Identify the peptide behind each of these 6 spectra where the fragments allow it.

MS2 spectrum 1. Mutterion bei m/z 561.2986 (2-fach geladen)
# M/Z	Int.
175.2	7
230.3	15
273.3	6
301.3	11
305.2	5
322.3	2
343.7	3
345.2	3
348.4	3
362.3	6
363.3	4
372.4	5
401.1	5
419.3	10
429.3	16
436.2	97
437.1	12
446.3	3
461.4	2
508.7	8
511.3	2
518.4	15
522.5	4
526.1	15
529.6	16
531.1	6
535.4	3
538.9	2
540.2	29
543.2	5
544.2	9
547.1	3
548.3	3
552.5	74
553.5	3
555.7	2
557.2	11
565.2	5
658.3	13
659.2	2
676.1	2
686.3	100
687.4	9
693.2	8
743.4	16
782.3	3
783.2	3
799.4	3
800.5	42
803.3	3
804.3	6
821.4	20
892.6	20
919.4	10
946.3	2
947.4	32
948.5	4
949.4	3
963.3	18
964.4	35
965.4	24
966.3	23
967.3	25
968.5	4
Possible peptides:
1) (tmt)-AQQEGGFR | near certain
Formula: C45[13C]4H77N14[15N]O15; Monoisotopic mass: 1120.5828 Da; Explained intensity: 62%; Order not shown by the fragments: none
Interpreted peaks:
175.2 → y1
322.3 → y2
436.2 → y4
565.2 → y5
693.2 → y6
821.4 → y7
301.3 → b1
429.3 → b2
557.2 → b3
686.3 → b4
743.4 → b5
800.5 → b6
947.4 → b7
305.2 → y2-NH3
362.3 → y3-NH3
419.3 → y4-NH3
804.3 → y7-NH3
540.2 → b3-NH3
782.3 → b6-H2O
273.3 → a1
552.5 → prec-H2O^2
437.1 → y4 13C
687.4 → b4 13C
948.5 → b7 13C

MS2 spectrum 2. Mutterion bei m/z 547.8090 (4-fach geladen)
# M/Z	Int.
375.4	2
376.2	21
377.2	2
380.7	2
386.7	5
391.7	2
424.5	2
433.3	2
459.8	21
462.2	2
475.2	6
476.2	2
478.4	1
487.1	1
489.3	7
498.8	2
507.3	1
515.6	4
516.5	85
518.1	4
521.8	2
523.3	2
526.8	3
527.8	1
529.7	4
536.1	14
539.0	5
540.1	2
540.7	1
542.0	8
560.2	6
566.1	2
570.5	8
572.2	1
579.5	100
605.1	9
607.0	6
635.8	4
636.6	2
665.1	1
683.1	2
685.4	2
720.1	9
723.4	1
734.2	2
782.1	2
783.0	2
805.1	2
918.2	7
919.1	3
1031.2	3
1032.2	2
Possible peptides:
1) (tmt)-ETSEELLPSPTATQVK(tmt) | very likely
Formula: C90[13C]8H164N20[15N]2O33; Monoisotopic mass: 2187.2040 Da; Explained intensity: 68%; Order not shown by the fragments: E1-L6, P8-Q14
Interpreted peaks:
376.2 → y1
475.2 → y2
579.5 → y9^2
635.8 → y10^2
918.2 → b6
1031.2 → b7
516.5 → b7^2
459.8 → b2 or b6^2
570.5 → y9-H2O^2 or y9-NH3^2
377.2 → y1 13C
476.2 → y2 13C
919.1 → b6 13C
1032.2 → b7 13C

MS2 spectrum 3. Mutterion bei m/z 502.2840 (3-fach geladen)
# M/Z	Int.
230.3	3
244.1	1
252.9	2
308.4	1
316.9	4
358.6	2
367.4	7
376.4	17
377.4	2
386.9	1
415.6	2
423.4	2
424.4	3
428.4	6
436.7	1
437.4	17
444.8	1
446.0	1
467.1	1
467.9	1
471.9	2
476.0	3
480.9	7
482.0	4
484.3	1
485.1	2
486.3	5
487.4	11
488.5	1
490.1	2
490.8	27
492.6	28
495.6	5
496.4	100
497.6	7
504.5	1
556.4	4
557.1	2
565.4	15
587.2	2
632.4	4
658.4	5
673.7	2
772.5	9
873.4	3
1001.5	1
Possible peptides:
1) (tmt)-DELANTQQK(tmt) | near certain
Formula: C58[13C]8H111N15[15N]2O22; Monoisotopic mass: 1503.8299 Da; Explained intensity: 65%; Order not shown by the fragments: D1-L3
Interpreted peaks:
376.4 → y1
252.9 → y2^2
632.4 → y3
367.4 → y4^2
424.4 → y5^2
587.2 → b3
658.4 → b4
772.5 → b5
873.4 → b6
437.4 → b6^2
1001.5 → b7
565.4 → b8^2
486.3 → y2-H2O
487.4 → y2-NH3
428.4 → b6-H2O^2
556.4 → b8-H2O^2
496.4 → prec-H2O^3
377.4 → y1 13C
488.5 → y2-NH3 13C

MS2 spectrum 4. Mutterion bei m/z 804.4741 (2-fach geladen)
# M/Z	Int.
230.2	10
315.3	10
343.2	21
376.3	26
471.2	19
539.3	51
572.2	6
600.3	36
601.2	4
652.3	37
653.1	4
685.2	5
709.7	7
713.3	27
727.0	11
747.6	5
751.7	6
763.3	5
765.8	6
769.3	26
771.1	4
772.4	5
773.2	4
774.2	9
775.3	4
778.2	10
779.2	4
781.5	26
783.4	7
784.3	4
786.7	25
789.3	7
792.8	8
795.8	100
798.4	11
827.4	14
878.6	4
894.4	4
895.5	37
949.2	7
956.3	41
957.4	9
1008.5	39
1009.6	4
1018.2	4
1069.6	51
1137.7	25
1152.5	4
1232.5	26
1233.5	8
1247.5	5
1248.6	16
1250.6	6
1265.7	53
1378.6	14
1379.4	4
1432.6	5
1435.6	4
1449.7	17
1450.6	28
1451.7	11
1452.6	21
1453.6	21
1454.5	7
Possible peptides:
1) (tmt)-IQELNEIYK(tmt) | near certain
Formula: C68[13C]8H124N14[15N]2O21; Monoisotopic mass: 1606.9336 Da; Explained intensity: 67%; Order not shown by the fragments: none
Interpreted peaks:
376.3 → y1
539.3 → y2
652.3 → y3
781.5 → y4
895.5 → y5
1008.5 → y6
1137.7 → y7
1265.7 → y8
343.2 → b1
471.2 → b2
600.3 → b3
713.3 → b4
827.4 → b5
956.3 → b6
1069.6 → b7
1232.5 → b8
763.3 → y4-H2O
878.6 → y5-NH3
1248.6 → y8-NH3
315.3 → a1
572.2 → a3
795.8 → prec-H2O^2
601.2 → b3 13C
653.1 → y3 13C
957.4 → b6 13C
1009.6 → y6 13C
1233.5 → b8 13C

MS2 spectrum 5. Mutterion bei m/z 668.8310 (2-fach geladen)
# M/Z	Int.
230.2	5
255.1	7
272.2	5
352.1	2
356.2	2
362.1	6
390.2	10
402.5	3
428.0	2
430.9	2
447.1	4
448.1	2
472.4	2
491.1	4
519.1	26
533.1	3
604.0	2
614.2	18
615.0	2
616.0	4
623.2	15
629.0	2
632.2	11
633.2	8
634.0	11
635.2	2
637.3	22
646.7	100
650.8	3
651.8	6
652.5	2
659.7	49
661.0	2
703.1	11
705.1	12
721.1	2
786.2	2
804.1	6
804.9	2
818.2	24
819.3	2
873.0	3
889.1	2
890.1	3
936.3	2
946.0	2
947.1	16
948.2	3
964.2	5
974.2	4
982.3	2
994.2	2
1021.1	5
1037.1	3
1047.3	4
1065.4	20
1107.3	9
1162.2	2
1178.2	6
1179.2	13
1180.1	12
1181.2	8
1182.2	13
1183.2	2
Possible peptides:
1) (tmt)-C(cam)ELATC(cam)TPR | near certain
Formula: C51[13C]4H94N15[15N]O18S2; Monoisotopic mass: 1335.6478 Da; Explained intensity: 49%; Order not shown by the fragments: P8-R9
Interpreted peaks:
272.2 → y2
533.1 → y4
634.0 → y5
705.1 → y6
818.2 → y7
947.1 → y8
390.2 → b1
519.1 → b2
632.2 → b3
703.1 → b4
804.1 → b5
964.2 → b6
1065.4 → b7
255.1 → y2-NH3
616.0 → y5-H2O
614.2 → b3-H2O
786.2 → b5-H2O
1047.3 → b7-H2O
362.1 → a1
491.1 → a2
604.0 → a3
936.3 → a6
659.7 → prec-H2O^2
615.0 → b3-H2O 13C
635.2 → y5 13C
804.9 → b5 13C
819.3 → y7 13C
948.2 → y8 13C

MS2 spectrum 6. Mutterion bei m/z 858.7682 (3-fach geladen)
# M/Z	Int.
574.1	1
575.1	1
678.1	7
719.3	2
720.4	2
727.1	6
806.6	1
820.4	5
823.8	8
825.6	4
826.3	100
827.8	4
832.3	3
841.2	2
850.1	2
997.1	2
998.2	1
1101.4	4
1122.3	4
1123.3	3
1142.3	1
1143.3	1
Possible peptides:
1) (tmt)-MSESLETDPAITAAK(tmt)QS(ph)TR | long shot
2) (tmt)-MSESLETDPAITAAK(tmt)QST(ph)R | long shot
3) (tmt)-MSESLETDPAIT(ph)AAK(tmt)QSTR | long shot
Interpreted peaks (best match):
727.1 → y11^2
823.8 → b14^2
678.1 → y11-H3PO4^2
1101.4 → b17-H3PO4^2
826.3 → prec-H3PO4^3

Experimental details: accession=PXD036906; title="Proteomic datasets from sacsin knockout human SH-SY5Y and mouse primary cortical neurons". Species of origin: Mus musculus. Proteolytic enzyme: trypsin. The method of fragmentation was CID. Fragment masses are of low resolution, good to about 0.5 m/z.